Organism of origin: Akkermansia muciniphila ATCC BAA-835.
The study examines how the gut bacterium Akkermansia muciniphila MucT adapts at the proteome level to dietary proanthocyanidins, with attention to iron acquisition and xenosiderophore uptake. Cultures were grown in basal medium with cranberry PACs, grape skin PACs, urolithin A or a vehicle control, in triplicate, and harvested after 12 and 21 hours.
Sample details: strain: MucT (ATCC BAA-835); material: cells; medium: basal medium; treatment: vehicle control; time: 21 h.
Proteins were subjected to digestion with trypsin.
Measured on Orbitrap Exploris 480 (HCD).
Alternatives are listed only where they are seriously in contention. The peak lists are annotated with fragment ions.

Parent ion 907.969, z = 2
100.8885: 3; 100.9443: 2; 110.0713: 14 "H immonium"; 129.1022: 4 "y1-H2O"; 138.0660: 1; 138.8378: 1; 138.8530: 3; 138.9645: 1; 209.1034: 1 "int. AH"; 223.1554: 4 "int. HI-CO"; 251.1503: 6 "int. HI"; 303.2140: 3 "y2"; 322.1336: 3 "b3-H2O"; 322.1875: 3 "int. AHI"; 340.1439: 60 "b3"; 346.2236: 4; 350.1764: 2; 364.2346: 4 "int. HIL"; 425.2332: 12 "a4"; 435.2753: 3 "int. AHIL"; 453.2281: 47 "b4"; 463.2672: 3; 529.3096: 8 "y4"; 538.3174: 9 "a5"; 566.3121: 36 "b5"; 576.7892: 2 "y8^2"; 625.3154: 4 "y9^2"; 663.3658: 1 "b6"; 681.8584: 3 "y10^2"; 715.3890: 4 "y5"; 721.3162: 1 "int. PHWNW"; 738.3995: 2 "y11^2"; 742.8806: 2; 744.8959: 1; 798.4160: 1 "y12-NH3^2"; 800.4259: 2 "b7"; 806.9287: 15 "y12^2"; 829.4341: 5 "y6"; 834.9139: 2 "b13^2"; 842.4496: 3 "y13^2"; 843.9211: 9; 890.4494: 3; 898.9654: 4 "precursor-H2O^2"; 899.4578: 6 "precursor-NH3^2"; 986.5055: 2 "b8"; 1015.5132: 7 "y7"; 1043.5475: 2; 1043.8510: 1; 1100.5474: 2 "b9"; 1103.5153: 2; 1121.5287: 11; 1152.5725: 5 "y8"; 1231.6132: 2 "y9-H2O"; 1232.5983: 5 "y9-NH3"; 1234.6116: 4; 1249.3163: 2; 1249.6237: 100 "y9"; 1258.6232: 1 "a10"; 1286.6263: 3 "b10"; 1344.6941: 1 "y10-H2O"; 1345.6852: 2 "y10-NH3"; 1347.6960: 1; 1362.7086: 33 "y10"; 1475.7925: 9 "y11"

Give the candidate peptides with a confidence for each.
MAHILPHWNWPERK (almost certain)

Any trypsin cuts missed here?
1; cleavage was missed after R13.

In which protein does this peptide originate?
Glycoside hydrolase family 2 sugar binding (Amuc_0290, B2UMS6), residues 784 to 797.